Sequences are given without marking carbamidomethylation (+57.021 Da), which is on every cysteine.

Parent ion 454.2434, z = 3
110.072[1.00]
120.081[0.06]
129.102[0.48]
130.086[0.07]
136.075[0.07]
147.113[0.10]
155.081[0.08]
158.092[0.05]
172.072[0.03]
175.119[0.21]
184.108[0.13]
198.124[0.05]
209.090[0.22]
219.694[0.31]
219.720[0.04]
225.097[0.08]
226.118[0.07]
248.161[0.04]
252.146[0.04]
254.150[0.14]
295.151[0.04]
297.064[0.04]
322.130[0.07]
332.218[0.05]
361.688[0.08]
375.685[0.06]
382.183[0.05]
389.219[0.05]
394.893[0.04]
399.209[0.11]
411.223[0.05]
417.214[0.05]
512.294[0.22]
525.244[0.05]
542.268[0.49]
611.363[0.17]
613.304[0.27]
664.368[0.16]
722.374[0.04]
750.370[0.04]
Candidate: RVNGDAHVISHR (confidence 99%)
Modifications: none
Formula: C56H93N23O17
Species: Saccharomyces cerevisiae
Annotation: {"175.119": "y1", "399.209": "y3", "512.294": "y4", "611.363": "y5", "542.268": "b5", "613.304": "b6", "750.370": "b7", "375.685": "b7 2+", "158.092": "y1-NH3", "295.151": "y2-NH3", "382.183": "y3-NH3", "525.244": "b5-NH3", "722.374": "a7", "172.072": "int NG", "225.097": "int SH", "110.072": "imm H"}

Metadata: The sample was obtained from Saccharomyces cerevisiae. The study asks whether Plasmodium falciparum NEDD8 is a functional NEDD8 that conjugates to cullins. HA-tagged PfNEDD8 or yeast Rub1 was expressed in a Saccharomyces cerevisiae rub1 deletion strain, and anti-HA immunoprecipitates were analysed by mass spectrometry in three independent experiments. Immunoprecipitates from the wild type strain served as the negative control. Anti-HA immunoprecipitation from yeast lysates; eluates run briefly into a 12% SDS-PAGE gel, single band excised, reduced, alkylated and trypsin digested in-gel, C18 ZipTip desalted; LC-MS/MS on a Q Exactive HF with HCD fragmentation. Sample conditions: strain: BY4741; material: anti-HA immunoprecipitate of cell lysate; genotype: rub1 deletion expressing HA-tagged P. falciparum NEDD8; treatment: anti-HA immunoprecipitation; medium: YPD; extract: in-gel tryptic digest. The protease here was trypsin. Fragmentation by HCD; spectra measured on Q Exactive HF.